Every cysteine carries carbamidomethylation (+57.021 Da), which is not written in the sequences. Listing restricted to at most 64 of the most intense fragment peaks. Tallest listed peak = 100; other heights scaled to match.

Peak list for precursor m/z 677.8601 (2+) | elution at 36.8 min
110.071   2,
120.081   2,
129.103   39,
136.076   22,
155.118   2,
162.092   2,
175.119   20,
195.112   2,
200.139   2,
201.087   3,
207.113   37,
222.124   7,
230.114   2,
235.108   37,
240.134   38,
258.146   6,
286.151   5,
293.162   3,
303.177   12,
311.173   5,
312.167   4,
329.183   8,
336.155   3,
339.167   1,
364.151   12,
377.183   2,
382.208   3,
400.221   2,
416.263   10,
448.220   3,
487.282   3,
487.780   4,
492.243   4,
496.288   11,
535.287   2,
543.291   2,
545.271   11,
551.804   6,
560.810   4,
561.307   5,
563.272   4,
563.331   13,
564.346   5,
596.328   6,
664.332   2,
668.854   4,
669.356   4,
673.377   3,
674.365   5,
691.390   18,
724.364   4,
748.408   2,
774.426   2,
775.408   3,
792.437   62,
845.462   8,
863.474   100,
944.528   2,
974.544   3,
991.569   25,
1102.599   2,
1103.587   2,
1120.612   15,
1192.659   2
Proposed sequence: YAEKATQFIQR [high]
Modified residues: none
Elemental formula: C61H95N17O18
Order not shown by the fragments: none
Annotation: y(7) at 863.474 | y(6) at 792.437 | internal EK-H2O at 240.134 | b(2) at 235.108 | a(2) at 207.113 | y(8) at 991.569 | imm. Y at 136.076 | y(1) at 175.119 | y(5) at 691.390 | y(9) at 1120.612 | y(4) at 563.331 | b(3) at 364.151 | y(2) at 303.177 | b(5)-H2O at 545.271 | y(8)++ at 496.288 | y(3) at 416.263 | internal AEK at 329.183 | y(7)-H2O at 845.462 | internal EK at 258.146 | y(10)++ at 596.328 | y(9)-H2O++ at 551.804 | internal AEK-H2O at 311.173 | y(9)++ isotope at 561.307 | y(2)-NH3 at 286.151 | y(5)-NH3 at 674.365 | b(4) at 492.243 | y(9)++ at 560.810 | precursor-H2O++ isotope at 669.356 | precursor-H2O++ at 668.854 | internal AE at 201.087 | y(8)-H2O++ at 487.282 | internal ATQF at 448.220 | y(8)-NH3 at 974.544 | a(3) at 336.155 | y(6)-NH3 at 775.408 | internal AEKA at 400.221 | internal TQF at 377.183 | y(6)-H2O at 774.426 | y(9)-NH3 at 1103.587 | imm. F at 120.081 | y(9)-H2O at 1102.599 | b(6) at 664.332 | internal TQ at 230.114 | internal KA at 200.139

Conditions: Source organism: Homo sapiens. For digestion, trypsin was used. Ions fragmented via HCD.